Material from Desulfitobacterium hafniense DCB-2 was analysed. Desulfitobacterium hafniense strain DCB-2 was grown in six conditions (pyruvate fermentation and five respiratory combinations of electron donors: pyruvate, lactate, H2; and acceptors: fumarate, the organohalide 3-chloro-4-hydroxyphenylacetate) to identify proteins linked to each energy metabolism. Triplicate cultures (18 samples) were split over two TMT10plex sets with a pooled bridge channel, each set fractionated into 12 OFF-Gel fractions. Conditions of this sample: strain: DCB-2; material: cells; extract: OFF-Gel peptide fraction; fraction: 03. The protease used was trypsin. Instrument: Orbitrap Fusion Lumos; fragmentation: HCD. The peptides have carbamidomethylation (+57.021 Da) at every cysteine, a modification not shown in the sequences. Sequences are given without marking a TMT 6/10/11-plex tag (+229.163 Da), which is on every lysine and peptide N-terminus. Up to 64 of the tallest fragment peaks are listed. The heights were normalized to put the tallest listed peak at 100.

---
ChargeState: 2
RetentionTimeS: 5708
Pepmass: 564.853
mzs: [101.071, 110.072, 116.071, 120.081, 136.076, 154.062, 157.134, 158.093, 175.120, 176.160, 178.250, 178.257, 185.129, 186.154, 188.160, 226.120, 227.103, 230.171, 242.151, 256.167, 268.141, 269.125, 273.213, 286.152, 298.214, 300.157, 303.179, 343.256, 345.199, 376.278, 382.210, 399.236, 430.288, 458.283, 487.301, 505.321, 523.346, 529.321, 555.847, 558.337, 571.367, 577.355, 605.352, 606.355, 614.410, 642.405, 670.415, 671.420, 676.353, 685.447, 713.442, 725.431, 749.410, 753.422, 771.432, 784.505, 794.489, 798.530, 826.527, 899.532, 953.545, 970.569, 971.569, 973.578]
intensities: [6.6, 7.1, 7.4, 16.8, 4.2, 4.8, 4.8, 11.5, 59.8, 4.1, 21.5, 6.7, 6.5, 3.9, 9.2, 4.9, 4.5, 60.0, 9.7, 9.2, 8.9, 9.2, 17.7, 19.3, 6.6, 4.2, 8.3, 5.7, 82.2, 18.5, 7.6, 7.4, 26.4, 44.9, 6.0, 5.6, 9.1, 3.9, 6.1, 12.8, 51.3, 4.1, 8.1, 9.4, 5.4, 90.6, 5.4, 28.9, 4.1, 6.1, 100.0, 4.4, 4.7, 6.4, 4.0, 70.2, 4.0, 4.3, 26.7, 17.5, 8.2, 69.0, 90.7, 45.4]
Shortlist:
1) DILAALQR (confidence 0.90)
Monoisotopic mass: 1127.6865 Da
Matched intensity: 62%
Neutral mass: 1127.691 Da
Order not fixed by the main ion series: none
Fragment ions:
y(1) 175.120
y(2) 303.179
y(4) 487.301
y(5) 558.337
y(6) 671.420
y(7) 784.505
b(1) 345.199
b(2) 458.283
b(3) 571.367
b(4) 642.405
b(5) 713.442
b(6) 826.527
y(1)-NH3 158.093
y(2)-NH3 286.152
y(3)-NH3 399.236
a(2) 430.288
a(4) 614.410
a(5) 685.447
a(6) 798.530
prec-H2O++ 555.847
int(LA-CO) 157.134
int(LA) 185.129
int(LQ) 242.151
int(LAA) 256.167
int(ILA) 298.214
imm(Q) 101.071
tag ion 230.171